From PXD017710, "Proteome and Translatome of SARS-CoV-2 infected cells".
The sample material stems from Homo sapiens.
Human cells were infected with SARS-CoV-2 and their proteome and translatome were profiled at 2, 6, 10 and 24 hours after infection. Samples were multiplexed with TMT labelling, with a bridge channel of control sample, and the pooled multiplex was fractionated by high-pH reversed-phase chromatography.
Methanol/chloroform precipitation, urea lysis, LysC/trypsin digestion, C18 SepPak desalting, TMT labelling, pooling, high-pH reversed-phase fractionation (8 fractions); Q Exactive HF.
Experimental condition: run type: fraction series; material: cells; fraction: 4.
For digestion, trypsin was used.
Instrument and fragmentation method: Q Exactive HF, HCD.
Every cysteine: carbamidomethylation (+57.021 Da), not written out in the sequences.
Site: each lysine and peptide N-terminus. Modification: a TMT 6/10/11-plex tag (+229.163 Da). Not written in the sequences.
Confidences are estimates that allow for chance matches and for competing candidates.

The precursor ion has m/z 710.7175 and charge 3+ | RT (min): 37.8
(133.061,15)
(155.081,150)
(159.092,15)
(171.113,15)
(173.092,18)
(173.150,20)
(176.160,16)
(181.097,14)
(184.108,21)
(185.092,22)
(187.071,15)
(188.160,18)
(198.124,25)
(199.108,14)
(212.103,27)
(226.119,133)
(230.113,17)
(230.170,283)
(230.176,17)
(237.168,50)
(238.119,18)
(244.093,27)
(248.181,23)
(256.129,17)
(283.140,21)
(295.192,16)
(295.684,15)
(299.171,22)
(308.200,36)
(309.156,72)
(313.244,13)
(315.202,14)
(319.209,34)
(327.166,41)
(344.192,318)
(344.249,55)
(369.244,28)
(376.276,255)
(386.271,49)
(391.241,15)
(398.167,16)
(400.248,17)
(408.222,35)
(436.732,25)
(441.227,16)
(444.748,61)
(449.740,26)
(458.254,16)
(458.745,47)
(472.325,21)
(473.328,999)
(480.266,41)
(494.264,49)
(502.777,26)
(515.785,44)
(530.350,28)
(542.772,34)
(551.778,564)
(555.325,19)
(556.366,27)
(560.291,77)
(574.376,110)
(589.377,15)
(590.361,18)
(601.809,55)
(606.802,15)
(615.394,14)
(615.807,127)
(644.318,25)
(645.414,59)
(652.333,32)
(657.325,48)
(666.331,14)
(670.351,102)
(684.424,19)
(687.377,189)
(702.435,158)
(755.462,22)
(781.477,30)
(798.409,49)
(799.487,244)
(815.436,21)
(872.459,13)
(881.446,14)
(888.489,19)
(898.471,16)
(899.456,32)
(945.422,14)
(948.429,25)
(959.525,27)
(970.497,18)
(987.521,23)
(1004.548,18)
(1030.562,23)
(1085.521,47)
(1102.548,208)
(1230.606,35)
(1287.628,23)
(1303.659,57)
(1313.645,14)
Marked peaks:
155.081 → internal PG
159.092 → Imm-W
171.113 → internal TP-CO
173.092 → internal TA
181.097 → internal TP-H2O
187.071 → internal AD
199.108 → internal TP
212.103 → internal QT-H2O
226.119 → internal PGA
230.113 → internal QT
230.170 → intact tag
237.168 → y2++
238.119 → internal TPG-H2O
244.093 → internal DQ
256.129 → internal TPG
309.156 → internal QTP-H2O
327.166 → internal QTP
344.192 → b3++
376.276 → y1
386.271 → b1
391.241 → y6-H2O++
400.248 → y6++
408.222 → b4++
449.740 → b5-H2O++
458.745 → b5++
473.328 → y2
494.264 → b6++
542.772 → b7-H2O++
551.778 → b7++
555.325 → b2-NH3
556.366 → y3-H2O
574.376 → y3
606.802 → b8-H2O++
615.807 → b8++
645.414 → y4
657.325 → b9-H2O++
666.331 → b9++
670.351 → b3-NH3
684.424 → y5-H2O
687.377 → b3
702.435 → y5
781.477 → y6-H2O
798.409 → b4-NH3
799.487 → y6
815.436 → b4
898.471 → b5-H2O
899.456 → b5-NH3
959.525 → a6
970.497 → b6-NH3
987.521 → b6
1085.521 → b7-NH3
1102.548 → b7
1230.606 → b8
1313.645 → b9-H2O
Potential peptides:
1. RWDQTADQTPGATPK (confidence 0.99)
Precursor mass error: +1.7 ppm
Matched intensity: 81%
Cleavages seen: 13 of 14
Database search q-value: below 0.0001
Source protein: Splicing factor 3B subunit 1 (SF3B1, O75533)
Position in protein: 199-213
Protein's organism: Homo sapiens
Neutral mass: 2129.131 Da